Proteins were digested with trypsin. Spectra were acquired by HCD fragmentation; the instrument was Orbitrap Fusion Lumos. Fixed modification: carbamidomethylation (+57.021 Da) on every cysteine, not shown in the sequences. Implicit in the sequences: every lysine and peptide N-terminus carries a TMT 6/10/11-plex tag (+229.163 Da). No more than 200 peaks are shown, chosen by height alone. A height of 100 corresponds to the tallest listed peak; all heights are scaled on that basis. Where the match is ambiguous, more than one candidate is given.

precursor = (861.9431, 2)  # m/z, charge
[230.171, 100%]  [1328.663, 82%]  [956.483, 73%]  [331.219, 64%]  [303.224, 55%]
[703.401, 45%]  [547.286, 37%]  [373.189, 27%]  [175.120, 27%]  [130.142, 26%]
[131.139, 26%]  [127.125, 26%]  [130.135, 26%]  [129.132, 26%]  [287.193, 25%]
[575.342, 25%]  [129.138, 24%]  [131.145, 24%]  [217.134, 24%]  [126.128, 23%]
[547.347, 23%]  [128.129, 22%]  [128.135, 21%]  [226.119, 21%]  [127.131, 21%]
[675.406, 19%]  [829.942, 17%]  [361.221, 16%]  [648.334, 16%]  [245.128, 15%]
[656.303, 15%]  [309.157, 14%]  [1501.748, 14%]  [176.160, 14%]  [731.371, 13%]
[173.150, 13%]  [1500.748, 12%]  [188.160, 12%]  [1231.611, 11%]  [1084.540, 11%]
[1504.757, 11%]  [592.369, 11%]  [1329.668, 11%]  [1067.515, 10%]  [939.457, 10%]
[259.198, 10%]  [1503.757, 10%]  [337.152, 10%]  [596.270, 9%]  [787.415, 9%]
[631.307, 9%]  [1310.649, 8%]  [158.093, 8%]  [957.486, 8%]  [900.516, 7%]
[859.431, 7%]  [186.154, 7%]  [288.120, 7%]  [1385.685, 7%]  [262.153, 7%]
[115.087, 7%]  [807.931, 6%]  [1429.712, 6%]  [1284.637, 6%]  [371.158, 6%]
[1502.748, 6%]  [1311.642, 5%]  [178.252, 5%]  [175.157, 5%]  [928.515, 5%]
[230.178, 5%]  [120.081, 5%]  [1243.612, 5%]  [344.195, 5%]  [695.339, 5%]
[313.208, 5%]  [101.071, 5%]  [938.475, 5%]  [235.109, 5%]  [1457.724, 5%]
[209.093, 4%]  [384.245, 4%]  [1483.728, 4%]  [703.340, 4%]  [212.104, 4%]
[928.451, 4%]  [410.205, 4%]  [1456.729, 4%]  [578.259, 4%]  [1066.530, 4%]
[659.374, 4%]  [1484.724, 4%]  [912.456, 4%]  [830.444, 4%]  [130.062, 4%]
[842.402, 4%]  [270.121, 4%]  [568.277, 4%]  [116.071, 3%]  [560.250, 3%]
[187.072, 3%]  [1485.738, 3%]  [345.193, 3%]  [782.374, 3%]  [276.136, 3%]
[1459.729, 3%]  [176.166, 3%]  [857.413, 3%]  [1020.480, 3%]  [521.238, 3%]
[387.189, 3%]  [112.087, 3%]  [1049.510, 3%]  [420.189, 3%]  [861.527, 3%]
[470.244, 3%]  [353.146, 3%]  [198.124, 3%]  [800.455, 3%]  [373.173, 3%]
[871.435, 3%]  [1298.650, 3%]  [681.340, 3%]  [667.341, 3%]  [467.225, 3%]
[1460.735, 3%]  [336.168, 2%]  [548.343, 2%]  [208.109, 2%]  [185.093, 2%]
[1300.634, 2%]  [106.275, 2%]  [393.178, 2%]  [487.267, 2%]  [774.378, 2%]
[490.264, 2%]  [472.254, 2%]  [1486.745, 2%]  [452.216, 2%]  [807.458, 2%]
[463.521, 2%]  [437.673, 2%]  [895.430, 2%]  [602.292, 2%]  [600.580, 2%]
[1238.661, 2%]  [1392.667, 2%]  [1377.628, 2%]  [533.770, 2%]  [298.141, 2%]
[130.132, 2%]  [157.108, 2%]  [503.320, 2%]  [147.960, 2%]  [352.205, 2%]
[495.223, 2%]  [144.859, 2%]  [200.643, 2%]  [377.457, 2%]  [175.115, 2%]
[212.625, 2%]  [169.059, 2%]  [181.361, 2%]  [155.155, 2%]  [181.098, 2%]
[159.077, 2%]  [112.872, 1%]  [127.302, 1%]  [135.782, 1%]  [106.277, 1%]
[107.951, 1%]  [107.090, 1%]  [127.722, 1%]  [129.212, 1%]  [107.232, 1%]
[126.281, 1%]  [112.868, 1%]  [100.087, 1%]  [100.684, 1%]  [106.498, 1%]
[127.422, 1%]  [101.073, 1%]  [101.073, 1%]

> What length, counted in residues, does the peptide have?
Residues: 13.

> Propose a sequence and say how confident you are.
TPFQPQM[Oxidation]TGEVSR (very high, 99%)

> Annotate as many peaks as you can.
[(230.171, "cleaved tag"), (1328.663, "y12-CH4SO"), (956.483, "y9-CH4SO"), (331.219, "b1"), (303.224, "a1"), (703.401, "b4"), (547.286, "y5"), (373.189, "internal-PFQ"), (175.120, "y1"), (130.142, "tag reporter"), (131.139, "tag reporter"), (127.125, "tag reporter"), (130.135, "tag reporter"), (129.132, "tag reporter"), (575.342, "b3"), (129.138, "tag reporter"), (131.145, "tag reporter"), (126.128, "tag reporter"), (547.347, "a3"), (128.129, "tag reporter"), (128.135, "tag reporter"), (127.131, "tag reporter"), (675.406, "a4"), (829.942, "p-CH4SO²⁺"), (361.221, "y3"), (648.334, "y6"), (245.128, "y2-NH3"), (731.371, "y7-CH4SO"), (1231.611, "y11-CH4SO"), (1084.540, "y10-CH4SO"), (1329.668, "y12-CH4SO 13C"), (631.307, "y6-NH3"), (158.093, "y1-NH3"), (957.486, "y9-CH4SO 13C"), (900.516, "a6"), (859.431, "y8-CH4SO"), (288.120, "internal-TGE"), (262.153, "y2"), (928.515, "b6"), (120.081, "immonium F"), (344.195, "y3-NH3"), (101.071, "immonium Q"), (830.444, "p-CH4SO²⁺ 13C"), (1020.480, "y9"), (387.189, "internal-TGEV"), (112.087, "immonium R-NH3"), (470.244, "internal-PFQP"), (800.455, "b5"), (373.173, "internal-GEVS"), (490.264, "y4"), (472.254, "y4-H2O"), (1392.667, "y12"), (130.132, "tag reporter"), (157.108, "y1-H2O")]